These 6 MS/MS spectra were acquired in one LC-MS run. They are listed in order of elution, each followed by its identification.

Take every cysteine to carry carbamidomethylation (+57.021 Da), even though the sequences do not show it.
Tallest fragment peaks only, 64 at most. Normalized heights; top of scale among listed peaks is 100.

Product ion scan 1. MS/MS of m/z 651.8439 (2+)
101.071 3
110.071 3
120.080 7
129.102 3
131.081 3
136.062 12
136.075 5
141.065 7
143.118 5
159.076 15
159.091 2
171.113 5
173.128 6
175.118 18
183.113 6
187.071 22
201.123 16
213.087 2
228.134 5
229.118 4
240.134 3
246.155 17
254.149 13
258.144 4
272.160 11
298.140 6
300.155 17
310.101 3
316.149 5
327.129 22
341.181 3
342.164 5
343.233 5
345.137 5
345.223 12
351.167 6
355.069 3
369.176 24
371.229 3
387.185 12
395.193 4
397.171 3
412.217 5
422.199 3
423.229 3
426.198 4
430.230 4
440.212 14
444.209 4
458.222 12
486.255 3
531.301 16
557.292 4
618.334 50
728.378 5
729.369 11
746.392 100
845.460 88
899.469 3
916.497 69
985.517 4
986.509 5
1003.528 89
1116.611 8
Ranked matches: {"ADLSAVQSWVAR": "99%"}
Elemental formula: C57H91N17O18
Precursor mass error: +0.3 ppm
Labelled peaks: 175.118 (y1); 246.155 (y2); 345.223 (y3); 531.301 (y4); 618.334 (y5); 746.392 (y6); 845.460 (y7); 423.229 (y7++); 916.497 (y8); 1003.528 (y9); 1116.611 (y10); 187.071 (b2); 300.155 (b3); 387.185 (b4); 458.222 (b5); 557.292 (b6); 728.378 (y6-H2O); 729.369 (y6-NH3); 899.469 (y8-NH3); 985.517 (y9-H2O); 986.509 (y9-NH3); 369.176 (b4-H2O); 440.212 (b5-H2O); 159.076 (a2); 272.160 (a3); 430.230 (a5); 143.118 (internal AV-CO); 171.113 (internal AV); 173.128 (internal LS-CO); 183.113 (internal LS-H2O); 201.123 (internal LS); 228.134 (internal VQ); 229.118 (internal DL); 240.134 (internal SAV-H2O); 258.144 (internal SAV); 298.140 (internal DLS-H2O); 316.149 (internal DLS); 371.229 (internal LSAV); 101.071 (imm(Q)); 159.091 (imm(W))

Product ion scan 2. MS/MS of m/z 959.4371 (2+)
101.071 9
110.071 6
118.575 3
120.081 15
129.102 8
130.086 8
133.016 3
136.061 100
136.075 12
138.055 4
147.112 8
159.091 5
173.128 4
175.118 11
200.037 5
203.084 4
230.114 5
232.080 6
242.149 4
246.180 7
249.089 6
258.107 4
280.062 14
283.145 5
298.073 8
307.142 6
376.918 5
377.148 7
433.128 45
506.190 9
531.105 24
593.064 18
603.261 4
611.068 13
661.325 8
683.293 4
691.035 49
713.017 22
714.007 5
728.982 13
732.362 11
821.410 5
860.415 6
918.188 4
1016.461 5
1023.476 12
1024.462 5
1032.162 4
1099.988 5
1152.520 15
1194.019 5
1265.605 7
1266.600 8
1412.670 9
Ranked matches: {"M(ox)TQEFLEYQANWDVK": "99%"}
Elemental formula: C86H124N20O28S
Precursor mass error: -0.9 ppm
Labelled peaks: 147.112 (y1); 246.180 (y2); 661.325 (y5); 732.362 (y6); 860.415 (y7); 1023.476 (y8); 1152.520 (y9); 1265.605 (y10); 1412.670 (y11); 249.089 (b2); 377.148 (b3); 506.190 (b4); 129.102 (y1-H2O); 130.086 (y1-NH3); 101.071 (imm(Q)); 120.081 (imm(F)); 136.075 (imm(Y)); 159.091 (imm(W)); 1266.600 (y10 isotope)

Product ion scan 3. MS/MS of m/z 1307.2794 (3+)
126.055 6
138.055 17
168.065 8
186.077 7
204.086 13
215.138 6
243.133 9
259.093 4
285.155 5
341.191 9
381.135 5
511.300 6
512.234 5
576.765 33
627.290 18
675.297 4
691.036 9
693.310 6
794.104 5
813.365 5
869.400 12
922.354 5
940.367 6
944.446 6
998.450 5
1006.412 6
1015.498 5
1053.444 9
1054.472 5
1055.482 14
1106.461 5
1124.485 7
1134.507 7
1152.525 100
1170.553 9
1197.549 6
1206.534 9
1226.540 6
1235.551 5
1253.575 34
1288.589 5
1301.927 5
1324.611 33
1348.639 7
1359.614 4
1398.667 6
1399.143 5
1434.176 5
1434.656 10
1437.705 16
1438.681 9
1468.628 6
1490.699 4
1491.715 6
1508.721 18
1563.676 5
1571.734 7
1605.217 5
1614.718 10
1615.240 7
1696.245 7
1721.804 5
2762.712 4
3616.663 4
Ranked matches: {"LEEGTYSCLATNELGSAESSVNVALATPGEGGEDAVGHK": "90%"}
Elemental formula: C163H259N45O65S
Precursor mass error: +2.5 ppm
Labelled peaks: 341.191 (y3); 511.300 (y5); 869.400 (y9); 998.450 (y10); 1055.482 (y11); 1152.525 (y12); 576.765 (y12++); 1253.575 (y13); 627.290 (y13++); 1324.611 (y14); 1437.705 (y15); 1508.721 (y16); 1398.667 (y29++); 1434.176 (y30++); 1490.699 (y31++); 243.133 (b2); 693.310 (b6); 940.367 (b8); 1053.444 (b9); 1124.485 (b10); 1468.628 (b13); 1134.507 (y12-H2O); 1235.551 (y13-H2O); 1491.715 (y16-NH3); 512.234 (b5-H2O); 675.297 (b6-H2O); 922.354 (b8-H2O); 1106.461 (b10-H2O); 1563.676 (b14-H2O); 215.138 (a2); 259.093 (internal EE); 285.155 (internal NVA)

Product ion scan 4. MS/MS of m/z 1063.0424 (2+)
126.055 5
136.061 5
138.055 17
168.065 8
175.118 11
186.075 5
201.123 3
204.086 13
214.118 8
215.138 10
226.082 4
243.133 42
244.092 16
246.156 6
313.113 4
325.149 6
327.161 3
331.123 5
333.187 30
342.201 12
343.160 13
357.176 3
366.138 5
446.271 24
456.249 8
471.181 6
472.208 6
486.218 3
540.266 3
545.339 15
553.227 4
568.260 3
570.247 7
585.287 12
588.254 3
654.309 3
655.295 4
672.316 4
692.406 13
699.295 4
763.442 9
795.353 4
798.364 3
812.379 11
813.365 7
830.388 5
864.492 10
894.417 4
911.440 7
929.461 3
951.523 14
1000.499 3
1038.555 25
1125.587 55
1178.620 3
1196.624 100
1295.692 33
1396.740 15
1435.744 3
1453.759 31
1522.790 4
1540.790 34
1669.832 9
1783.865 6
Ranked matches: {"IEVNESGTVASSSTAFVISAR": "99%"}
Elemental formula: C90H149N25O34
Precursor mass error: +0.2 ppm
Labelled peaks: 175.118 (y1); 246.156 (y2); 333.187 (y3); 446.271 (y4); 545.339 (y5); 692.406 (y6); 763.442 (y7); 864.492 (y8); 951.523 (y9); 1038.555 (y10); 1125.587 (y11); 1196.624 (y12); 1295.692 (y13); 1396.740 (y14); 1453.759 (y15); 1540.790 (y16); 1669.832 (y17); 1783.865 (y18); 243.133 (b2); 342.201 (b3); 585.287 (b5); 672.316 (b6); 830.388 (b8); 929.461 (b9); 1000.499 (b10); 1178.620 (y12-H2O); 1435.744 (y15-H2O); 1522.790 (y16-H2O); 568.260 (b5-NH3); 654.309 (b6-H2O); 655.295 (b6-NH3); 812.379 (b8-H2O); 813.365 (b8-NH3); 911.440 (b9-H2O); 215.138 (a2); 201.123 (internal TV); 214.118 (internal VN); 226.082 (internal NE-H2O); 244.092 (internal NE); 313.113 (internal NES-H2O); 325.149 (internal EVN-H2O); 331.123 (internal NES); 343.160 (internal EVN)

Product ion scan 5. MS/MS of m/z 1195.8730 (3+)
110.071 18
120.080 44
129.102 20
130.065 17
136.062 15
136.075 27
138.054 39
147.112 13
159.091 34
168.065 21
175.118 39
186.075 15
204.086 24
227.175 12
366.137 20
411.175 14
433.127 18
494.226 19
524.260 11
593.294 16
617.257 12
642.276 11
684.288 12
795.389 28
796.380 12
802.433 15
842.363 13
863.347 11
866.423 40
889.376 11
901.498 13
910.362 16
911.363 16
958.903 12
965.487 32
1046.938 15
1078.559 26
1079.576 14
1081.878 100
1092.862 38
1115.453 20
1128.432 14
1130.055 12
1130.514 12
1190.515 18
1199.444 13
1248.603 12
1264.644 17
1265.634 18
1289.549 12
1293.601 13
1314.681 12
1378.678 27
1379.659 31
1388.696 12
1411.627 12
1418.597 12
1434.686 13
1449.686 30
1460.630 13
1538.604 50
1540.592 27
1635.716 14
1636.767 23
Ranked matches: {"WSHLCGTWSSEQGSM(ox)SLWANGELVATTVEM(ox)AK": "85%", "none of these": "15%"}
Elemental formula: C154H233N41O52S3
Precursor mass error: -1.1 ppm
Labelled peaks: 147.112 (y1); 494.226 (y4); 593.294 (y5); 795.389 (y7); 866.423 (y8); 965.487 (y9); 1264.644 (y12); 1378.678 (y13); 411.175 (b3); 524.260 (b4); 684.288 (b5); 842.363 (b7); 129.102 (y1-H2O); 901.498 (y9-CH4SO); 1314.681 (y13-CH4SO); 910.362 (b16-H2O++); 110.071 (imm(H)); 159.091 (imm(W))

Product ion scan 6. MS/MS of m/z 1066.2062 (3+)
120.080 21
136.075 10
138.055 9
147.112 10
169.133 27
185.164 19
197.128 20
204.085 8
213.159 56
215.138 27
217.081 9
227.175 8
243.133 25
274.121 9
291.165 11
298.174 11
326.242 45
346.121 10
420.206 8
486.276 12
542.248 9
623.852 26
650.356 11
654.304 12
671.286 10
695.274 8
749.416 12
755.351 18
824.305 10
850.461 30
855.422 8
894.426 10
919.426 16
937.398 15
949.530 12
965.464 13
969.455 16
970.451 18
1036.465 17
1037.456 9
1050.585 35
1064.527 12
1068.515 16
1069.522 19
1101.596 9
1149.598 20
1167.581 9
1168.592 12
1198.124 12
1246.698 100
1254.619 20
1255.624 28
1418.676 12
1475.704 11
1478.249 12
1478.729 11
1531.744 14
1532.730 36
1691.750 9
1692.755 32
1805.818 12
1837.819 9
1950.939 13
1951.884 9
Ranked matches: {"LESEETIVLEAHDAQGDIPVTVTVQDFLK": "90%"}
Elemental formula: C141H226N34O50
Precursor mass error: -6.9 ppm
Labelled peaks: 147.112 (y1); 650.356 (y5); 749.416 (y6); 850.461 (y7); 949.530 (y8); 1050.585 (y9); 1246.698 (y11); 623.852 (y11++); 1198.124 (y22++); 243.133 (b2); 1837.819 (b17); 919.426 (b17++); 1950.939 (b18); 671.286 (b6-H2O); 215.138 (a2); 298.174 (internal PVT); 326.242 (internal IVL); 346.121 (internal ESE); 120.080 (imm(F))

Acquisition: The peptides result from digestion with trypsin. MS instrument: Q Exactive.